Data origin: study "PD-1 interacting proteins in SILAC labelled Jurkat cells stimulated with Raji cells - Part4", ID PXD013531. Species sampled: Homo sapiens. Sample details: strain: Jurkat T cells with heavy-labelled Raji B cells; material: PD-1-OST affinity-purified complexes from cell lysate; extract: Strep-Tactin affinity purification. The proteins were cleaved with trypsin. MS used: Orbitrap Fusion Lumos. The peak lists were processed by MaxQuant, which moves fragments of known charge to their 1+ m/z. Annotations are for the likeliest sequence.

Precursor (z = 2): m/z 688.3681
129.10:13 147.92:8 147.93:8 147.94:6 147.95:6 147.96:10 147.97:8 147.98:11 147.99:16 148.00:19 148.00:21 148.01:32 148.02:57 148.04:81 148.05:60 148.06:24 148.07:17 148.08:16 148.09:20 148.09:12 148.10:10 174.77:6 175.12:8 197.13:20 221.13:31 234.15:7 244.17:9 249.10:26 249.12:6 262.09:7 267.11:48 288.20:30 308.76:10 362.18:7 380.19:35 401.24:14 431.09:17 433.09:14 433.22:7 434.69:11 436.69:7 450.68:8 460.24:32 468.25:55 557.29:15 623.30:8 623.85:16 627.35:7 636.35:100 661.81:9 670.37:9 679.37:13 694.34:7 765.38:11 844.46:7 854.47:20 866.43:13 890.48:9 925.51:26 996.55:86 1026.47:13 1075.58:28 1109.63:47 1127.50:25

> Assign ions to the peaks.
b2-H2O: 249.10
b2: 267.11
b3-H2O: 362.18
b3: 380.19
b4-H2O: 433.22
y4: 468.25
y12 2+: 623.85
prec-H2O 2+: 679.37
y8: 854.47
b9-H2O: 890.48
y9: 925.51
y10: 996.55
y11: 1109.63

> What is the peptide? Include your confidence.
EHIAASVSIPSEK(+8)
Conf.: 99%

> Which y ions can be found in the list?
y4, y8, y9, y10, y11 and y12.